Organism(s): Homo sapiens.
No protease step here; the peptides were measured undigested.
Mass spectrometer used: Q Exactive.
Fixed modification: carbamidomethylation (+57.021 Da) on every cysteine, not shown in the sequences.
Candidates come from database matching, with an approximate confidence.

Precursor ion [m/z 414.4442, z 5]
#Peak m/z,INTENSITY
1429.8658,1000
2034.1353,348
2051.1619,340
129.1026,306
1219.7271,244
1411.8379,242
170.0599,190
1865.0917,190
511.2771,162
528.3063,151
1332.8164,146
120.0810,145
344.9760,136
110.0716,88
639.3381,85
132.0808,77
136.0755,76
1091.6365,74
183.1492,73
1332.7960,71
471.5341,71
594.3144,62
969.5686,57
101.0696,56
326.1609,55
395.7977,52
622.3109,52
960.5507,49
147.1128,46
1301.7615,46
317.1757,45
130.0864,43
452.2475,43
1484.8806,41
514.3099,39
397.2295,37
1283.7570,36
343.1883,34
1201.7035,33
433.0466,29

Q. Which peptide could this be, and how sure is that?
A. WRPAQPLKNRQIKASFK [very high, 99%]

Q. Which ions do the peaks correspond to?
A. 101.0696 Imm-Q, 120.0810 Imm-F, 129.1026 y1-H2O, 130.0864 y1-NH3, 147.1128 y1, 326.1609 b2-NH3, 343.1883 b2, 452.2475 y4, 511.2771 b4, 622.3109 b5-NH3, 639.3381 b5, 960.5507 b8-NH3, 1091.6365 y9, 1219.7271 y10, 1332.8164 y11, 1429.8658 y12, 1865.0917 y16-NH3

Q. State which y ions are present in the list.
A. y1, y4, y9, y10, y11 and y12.

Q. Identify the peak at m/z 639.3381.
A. Identity of m/z 639.3381: b5 - the first 5 residues (WRPAQ), charge 1+.

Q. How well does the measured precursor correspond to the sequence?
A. Theory gives m/z 414.4444; the error is then -0.4 ppm.